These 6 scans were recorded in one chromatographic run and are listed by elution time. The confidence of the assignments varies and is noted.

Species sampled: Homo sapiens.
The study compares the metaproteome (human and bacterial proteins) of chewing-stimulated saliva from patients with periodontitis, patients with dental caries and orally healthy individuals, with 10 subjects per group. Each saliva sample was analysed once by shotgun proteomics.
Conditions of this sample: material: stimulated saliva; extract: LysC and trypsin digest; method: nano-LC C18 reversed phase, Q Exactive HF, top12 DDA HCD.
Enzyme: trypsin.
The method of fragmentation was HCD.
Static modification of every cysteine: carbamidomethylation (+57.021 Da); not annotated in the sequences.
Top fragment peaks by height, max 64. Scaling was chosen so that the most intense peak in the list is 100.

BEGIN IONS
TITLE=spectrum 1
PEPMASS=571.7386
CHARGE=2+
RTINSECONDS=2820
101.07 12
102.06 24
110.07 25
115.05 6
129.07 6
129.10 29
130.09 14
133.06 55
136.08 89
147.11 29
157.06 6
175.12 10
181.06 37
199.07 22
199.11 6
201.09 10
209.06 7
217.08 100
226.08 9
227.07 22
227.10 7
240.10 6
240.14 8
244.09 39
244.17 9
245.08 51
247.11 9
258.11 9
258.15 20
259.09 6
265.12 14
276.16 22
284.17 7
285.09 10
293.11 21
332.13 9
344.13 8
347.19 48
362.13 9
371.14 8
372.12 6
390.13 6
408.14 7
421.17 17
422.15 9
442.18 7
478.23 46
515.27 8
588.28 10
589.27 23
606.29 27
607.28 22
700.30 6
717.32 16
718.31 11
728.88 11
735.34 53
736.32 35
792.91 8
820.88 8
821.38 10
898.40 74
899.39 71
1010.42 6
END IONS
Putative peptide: DQ(deam)YEQMAEK
How sure: 95%
Alternative assignments: none
Fragment assignments: a2+ 217.08, Y immonium 136.08, y7+ 898.40, y6+ 735.34, b2+ 245.08, y3+ 347.19, y4+ 478.23, y1-H2O+ 129.10, y1+ 147.11, y5+ 606.29, E immonium 102.06, y5-NH3+ 589.27, y2+ 276.16, b2-H2O+ 227.07, internal Q(deam)Y 293.11, y2-H2O+ 258.15, internal YEQ 421.17, y6-H2O+ 717.32, internal Q(deam)Y-CO 265.12, y1-NH3+ 130.09, Q immonium 101.07, y6-NH3+ 718.31, y5-H2O+ 588.28, internal AE 201.09, internal MAE 332.13, internal EQ 258.11, internal Q(deam)YE 422.15, b3+ 408.14, internal EQ-H2O 240.10, y8-NH3+ 1010.42, b3-H2O+ 390.13

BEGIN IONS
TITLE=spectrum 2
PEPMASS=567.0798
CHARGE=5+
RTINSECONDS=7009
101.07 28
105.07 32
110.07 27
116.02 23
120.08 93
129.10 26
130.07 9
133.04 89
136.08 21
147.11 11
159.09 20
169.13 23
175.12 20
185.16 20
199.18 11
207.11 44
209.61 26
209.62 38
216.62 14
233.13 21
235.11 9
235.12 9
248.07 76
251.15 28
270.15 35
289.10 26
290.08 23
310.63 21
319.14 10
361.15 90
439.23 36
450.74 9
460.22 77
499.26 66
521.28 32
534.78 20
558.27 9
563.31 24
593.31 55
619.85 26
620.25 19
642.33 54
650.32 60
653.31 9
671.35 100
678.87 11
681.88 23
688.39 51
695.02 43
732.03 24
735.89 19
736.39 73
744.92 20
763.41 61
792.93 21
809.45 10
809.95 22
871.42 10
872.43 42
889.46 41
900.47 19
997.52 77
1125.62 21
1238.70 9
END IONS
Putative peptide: SCLVCQASFCELHLKPHLEGAAFR at M+1
How sure: 90%
Alternative assignments: none
Fragment assignments: y17+++ 671.35, F immonium 120.08, b3+ 361.15, C(cam) immonium 133.04, y9+ 997.52, b4+ 460.22, b2+ 248.07, y9++ 499.26, y7+ 763.41, y6+ 650.32, y15+++ 593.31, y16+++ 642.33, y12++ 688.39, internal SF-CO 207.11, y18+++ 695.02, y15++ 889.46, y5+ 521.28, Q immonium 101.07, internal LH 251.15, H immonium 110.07, internal CQ 289.10, y11++ 619.85, y10++ 563.31, internal CE 290.08, y14++ 13C 809.95, y10+ 1125.62, y1+ 175.12, y13++ 744.92, b5+ 620.25, y8+ 900.47, y14++ 809.45, internal SF 235.11, y11+ 1238.70, y8++ 450.74, internal PH 235.12

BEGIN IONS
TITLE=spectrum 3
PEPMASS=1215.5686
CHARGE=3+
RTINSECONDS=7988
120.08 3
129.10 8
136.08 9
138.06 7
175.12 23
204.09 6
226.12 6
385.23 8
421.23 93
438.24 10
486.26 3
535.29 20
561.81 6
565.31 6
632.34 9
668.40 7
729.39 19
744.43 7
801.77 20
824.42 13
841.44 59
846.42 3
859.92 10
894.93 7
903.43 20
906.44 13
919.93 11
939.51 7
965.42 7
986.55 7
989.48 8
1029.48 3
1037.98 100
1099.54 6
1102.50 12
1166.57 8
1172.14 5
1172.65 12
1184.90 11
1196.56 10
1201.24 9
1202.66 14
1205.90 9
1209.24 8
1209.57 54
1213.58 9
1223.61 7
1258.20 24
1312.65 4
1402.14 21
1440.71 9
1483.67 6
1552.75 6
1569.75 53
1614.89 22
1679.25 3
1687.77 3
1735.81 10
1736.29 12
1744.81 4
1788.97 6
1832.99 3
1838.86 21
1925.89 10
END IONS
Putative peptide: RNIWRDPALCCYLSPGDEQVNCFNINYLR at M+1
How sure: 90%
Alternative assignments: none
Fragment assignments: b17++ 1037.98, b6++ 421.23, b6+ 841.44, prec-NH3+++ 1209.57, y12+ 1569.75, y1+ 175.12, y23++ 1402.14, y15+ 1838.86, b14++ 903.43, b6-NH3+ 824.42, b18++ 1102.50, y15++ 919.93, y9-NH3+ 1196.56, b13++ 859.92, y16+ 1925.89, y9+ 1213.58, Y immonium 136.08, y11+ 1440.71, prec-H2O+++ 1209.24, b14-NH3++ 894.93, y7+ 939.51, y4+ 565.31, b24++ 1483.67, y8+ 1099.54, b9++ 561.81, y10+ 1312.65, F immonium 120.08, b17-NH3++ 1029.48

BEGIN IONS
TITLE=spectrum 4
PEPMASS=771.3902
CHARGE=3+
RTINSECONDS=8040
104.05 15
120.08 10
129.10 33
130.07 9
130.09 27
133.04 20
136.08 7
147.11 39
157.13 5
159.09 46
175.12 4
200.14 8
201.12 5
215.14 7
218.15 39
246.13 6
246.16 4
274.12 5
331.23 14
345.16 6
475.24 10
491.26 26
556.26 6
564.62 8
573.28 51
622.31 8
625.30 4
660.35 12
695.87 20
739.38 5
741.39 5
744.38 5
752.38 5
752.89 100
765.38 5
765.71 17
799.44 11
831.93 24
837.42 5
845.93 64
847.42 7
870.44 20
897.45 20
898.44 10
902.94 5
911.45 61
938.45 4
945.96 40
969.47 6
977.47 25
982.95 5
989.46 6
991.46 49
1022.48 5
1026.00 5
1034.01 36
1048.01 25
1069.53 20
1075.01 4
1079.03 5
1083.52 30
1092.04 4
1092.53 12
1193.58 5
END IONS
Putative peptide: RLGMDGYRGISLANWMCLAK
How sure: 99%
Alternative assignments: none
Fragment assignments: b14++ 752.89, b15++ 845.93, b16++ 911.45, b5+ 573.28, b17++ 991.46, W immonium 159.09, y1+ 147.11, y2+ 218.15, y1-H2O+ 129.10, b19++ 1083.52, y1-NH3+ 130.09, y4+ 491.26, b18++ 1048.01, y15++ 870.44, y19-H2O++ 1069.53, C(cam) immonium 133.04, b13++ 695.87, prec-NH3+++ 765.71, M immonium 104.05, y3+ 331.23, b12++ 660.35, b8++ 475.24, y2-H2O+ 200.14, y5+ 622.31, Y immonium 136.08, b9-NH3+ 989.46, b5-NH3+ 556.26, internal CLA 345.16, internal CL-CO 246.13, b17-NH3++ 982.95, b16-NH3++ 902.94, prec-H2O+++ 765.38, internal CL 274.12, b15-NH3++ 837.42, b14-NH3++ 744.38, y2-NH3+ 201.12, y10+ 1193.58, b19-NH3++ 1075.01

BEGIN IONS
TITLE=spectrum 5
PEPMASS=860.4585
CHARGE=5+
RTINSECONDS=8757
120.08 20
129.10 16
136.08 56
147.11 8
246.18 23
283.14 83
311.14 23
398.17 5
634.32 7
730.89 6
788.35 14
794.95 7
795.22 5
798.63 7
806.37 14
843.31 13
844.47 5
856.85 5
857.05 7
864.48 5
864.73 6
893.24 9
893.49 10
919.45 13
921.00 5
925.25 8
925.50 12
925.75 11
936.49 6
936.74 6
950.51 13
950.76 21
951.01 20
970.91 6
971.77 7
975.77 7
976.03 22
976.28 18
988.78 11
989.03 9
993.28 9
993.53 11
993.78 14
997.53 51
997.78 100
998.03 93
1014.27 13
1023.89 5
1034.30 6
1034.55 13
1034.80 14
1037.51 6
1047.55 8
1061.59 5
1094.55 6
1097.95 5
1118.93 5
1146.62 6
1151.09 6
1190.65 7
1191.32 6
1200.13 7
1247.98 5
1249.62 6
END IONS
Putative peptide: YFSTTEDYDHEITGLRVSVGLLLVKSVQVKLGDSWDVK at M+1
How sure: 90%
Alternative assignments: none
Fragment assignments: a2+ 283.14, Y immonium 136.08, b2+ 311.14, y2+ 246.18, F immonium 120.08, y1-H2O+ 129.10, y7-H2O+ 788.35, y7+ 806.37, y8+ 919.45, y1+ 147.11, y9+ 1047.55, y5+ 634.32, prec-NH3^5 13C 857.05, y14++ 794.95, y10+ 1146.62, y13++ 730.89, prec-NH3^5 856.85, b3+ 398.17, y15++ 844.47

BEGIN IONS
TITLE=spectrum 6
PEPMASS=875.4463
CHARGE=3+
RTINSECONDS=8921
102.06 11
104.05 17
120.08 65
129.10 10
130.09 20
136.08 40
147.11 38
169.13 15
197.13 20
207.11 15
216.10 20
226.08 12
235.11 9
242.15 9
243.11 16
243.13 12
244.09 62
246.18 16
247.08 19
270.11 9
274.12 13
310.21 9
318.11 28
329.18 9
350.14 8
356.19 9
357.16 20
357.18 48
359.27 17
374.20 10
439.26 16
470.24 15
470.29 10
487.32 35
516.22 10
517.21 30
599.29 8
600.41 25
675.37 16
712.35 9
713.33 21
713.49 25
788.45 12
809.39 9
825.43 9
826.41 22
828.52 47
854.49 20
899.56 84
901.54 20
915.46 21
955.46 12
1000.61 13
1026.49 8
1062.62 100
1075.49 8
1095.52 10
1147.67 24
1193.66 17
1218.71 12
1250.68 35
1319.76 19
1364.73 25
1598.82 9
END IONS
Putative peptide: N(deam)QLCPVIEASFNGMYADLLQLVK
How sure: 60%
Alternative assignments: NQ(deam)LCPVIEASFNGMYADLLQLVK (35%)
Fragment assignments (top candidate): y9+ 1062.62, y8+ 899.56, F immonium 120.08, b2+ 244.09, b3+ 357.18, y7+ 828.52, Y immonium 136.08, y1+ 147.11, y11+ 1250.68, y4+ 487.32, b4+ 517.21, y6+ 713.49, y5+ 600.41, y12+ 1364.73, b7+ 826.41, b6+ 713.33, a2+ 216.10, y1-NH3+ 130.09, internal PV 197.13, internal CPV 357.16, y3+ 359.27, y10+ 1193.66, M immonium 104.05, internal PVIE 439.26, y2+ 246.18, internal PV-CO 169.13, internal LCPV 470.24, internal SF-CO 207.11, internal LC 274.12, b2-H2O+ 226.08, b8+ 955.46, internal IE 243.13, E immonium 102.06, b10-H2O+ 1095.52, y1-H2O+ 129.10, y4-NH3+ 470.29, internal QL 242.15, internal PVI 310.21, internal SF 235.11, b7-NH3+ 809.39, a3+ 329.18, y14+ 1598.82, internal YAD 350.14, b9+ 1026.49